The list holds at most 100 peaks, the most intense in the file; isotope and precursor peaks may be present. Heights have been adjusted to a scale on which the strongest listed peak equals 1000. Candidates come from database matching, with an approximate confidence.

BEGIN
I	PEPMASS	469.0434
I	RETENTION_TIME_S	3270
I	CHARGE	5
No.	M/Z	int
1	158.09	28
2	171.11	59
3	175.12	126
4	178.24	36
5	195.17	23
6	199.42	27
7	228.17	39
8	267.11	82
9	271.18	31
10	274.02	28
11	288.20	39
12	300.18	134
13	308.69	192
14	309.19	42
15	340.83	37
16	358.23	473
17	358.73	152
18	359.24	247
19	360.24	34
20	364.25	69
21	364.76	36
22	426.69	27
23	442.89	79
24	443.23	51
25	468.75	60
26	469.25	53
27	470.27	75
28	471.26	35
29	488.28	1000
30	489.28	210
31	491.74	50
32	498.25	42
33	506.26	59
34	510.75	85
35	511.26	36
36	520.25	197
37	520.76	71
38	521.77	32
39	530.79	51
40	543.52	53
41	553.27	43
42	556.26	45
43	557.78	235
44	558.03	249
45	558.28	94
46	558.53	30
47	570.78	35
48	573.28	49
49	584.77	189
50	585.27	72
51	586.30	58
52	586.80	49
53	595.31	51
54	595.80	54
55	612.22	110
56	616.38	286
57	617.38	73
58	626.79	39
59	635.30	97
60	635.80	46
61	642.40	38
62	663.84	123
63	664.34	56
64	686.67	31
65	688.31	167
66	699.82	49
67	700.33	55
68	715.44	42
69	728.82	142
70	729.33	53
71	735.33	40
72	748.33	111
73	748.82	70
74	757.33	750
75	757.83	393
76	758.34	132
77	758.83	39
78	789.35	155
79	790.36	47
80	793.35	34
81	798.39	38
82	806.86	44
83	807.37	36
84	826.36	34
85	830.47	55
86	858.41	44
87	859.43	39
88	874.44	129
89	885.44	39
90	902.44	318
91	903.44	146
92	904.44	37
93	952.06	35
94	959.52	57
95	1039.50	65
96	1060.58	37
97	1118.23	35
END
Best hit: LGLMRDDTLHETEDVKEAIR
Assignment confidence: 0.99
PTMs: none
Formula: C98H165N29O35S
Monoisotopic mass: 2340.1744 Da
Precursor error: +2.7 ppm
Matched intensity: 47%
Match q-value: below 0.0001
Taxon: Mus musculus
Precursor neutral mass: 2340.181 Da
Stretches of unproven order: L1-G2, M4-T8
Ion assignments:
488.28 y4
358.23 y6^2
902.44 b8
616.38 y5
359.24 y3
489.28 y4 M+1
308.69 y5^2
358.73 y6^2 M+1
903.44 b8 M+1
300.18 y5-17^2
874.44 a8
175.12 y1
663.84 y11^2
267.11 internal-HE
442.89 y11^3
470.27 y4-18
617.38 y5 M+1
171.11 b2
586.30 y10-18^2
959.52 y8
664.34 y11^2 M+1
830.47 y7
530.79 y9^2
595.31 y10^2
443.23 y11^3 M+1
586.80 y10-18^2 M+1
309.19 y5^2 M+1
288.20 y2
228.17 internal-VK
904.44 b8 M+2
471.26 y4-17
360.24 y3 M+1
686.67 y17^3
271.18 y2-17
158.09 y1-17

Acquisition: The sample derives from Mus musculus. Proteolytic enzyme: trypsin. Precursors were fragmented using HCD; instrument: Orbitrap Fusion Lumos.